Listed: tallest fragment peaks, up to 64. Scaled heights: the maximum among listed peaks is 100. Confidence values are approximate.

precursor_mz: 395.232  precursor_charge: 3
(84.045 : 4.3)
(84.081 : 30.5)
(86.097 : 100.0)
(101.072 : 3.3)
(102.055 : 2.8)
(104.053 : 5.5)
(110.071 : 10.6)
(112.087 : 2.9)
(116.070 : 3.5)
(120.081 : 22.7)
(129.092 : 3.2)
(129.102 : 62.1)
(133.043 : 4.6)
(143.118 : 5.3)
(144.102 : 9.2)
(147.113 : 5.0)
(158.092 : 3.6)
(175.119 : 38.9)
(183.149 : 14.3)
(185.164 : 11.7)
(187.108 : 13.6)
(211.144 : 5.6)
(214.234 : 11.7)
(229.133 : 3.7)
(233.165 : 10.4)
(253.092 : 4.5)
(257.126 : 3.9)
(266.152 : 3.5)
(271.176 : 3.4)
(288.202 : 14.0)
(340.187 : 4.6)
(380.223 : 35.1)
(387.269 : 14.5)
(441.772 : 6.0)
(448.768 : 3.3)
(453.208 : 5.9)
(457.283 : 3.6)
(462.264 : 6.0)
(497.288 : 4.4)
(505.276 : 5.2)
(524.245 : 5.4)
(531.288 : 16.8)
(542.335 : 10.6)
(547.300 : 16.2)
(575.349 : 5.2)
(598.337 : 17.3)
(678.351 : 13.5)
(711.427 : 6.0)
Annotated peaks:
| m/z | ion |
|---|---|
| 84.045 | immonium E-H2O |
| 84.081 | immonium K-NH3 |
| 86.097 | immonium L/I |
| 102.055 | immonium E |
| 112.087 | immonium R-NH3 |
| 120.081 | immonium F |
| 129.102 | b2++ |
| 158.092 | y1-NH3 |
| 175.119 | y1 |
| 271.176 | y2-NH3 |
| 288.202 | y2 |
| 598.337 | y4 |
| 711.427 | y5 |
Peptide call: KKESLYFLR
P(correct): 98%
Lower-ranked matches: nothing close
Calculated mass: 1182.6761 Da | Explained intensity: 52% | Cleavages seen: 5 of 8 | Source protein: Uncharacterized protein (DPMN_056922, A0A9D4CU77) | Organism: Dreissena polymorpha | Order taken from the database: E3-S4, Y6-F7

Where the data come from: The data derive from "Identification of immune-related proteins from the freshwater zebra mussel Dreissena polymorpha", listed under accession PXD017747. The sample derives from Dreissena polymorpha. The enzyme used for digestion was trypsin. Instrument | Q Exactive HF.